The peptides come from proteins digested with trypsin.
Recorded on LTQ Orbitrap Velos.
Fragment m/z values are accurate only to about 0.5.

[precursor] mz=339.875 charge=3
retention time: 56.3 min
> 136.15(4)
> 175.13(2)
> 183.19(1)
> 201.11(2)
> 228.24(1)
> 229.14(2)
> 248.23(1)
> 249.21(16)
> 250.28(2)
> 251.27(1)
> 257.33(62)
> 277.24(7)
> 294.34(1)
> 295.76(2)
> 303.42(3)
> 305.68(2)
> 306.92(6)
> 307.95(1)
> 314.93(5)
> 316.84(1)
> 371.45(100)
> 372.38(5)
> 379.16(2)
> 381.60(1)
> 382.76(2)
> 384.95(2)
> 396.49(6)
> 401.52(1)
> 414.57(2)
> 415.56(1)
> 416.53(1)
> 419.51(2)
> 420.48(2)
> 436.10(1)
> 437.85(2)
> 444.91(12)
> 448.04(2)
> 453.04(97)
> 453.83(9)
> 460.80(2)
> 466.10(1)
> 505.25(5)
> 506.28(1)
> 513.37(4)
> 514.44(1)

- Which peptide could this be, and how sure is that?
  IYIDPLKR
ID confidence: 99%

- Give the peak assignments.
  - y_6^2, 371.45
- y_7^2, 453.04
- y_4^2, 257.33
- a_2, 249.21
- b_2, 277.24
- b_4, 505.25
- y_5^2, 314.93
- imm Y, 136.15
- y_4, 513.37
- y_2, 303.42
- y_4 iso1, 514.44
- b_4 iso1, 506.28

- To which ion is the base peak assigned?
  What appears at m/z 371.45 is y_6^2, namely the last 6 residues (IDPLKR), charge 2+.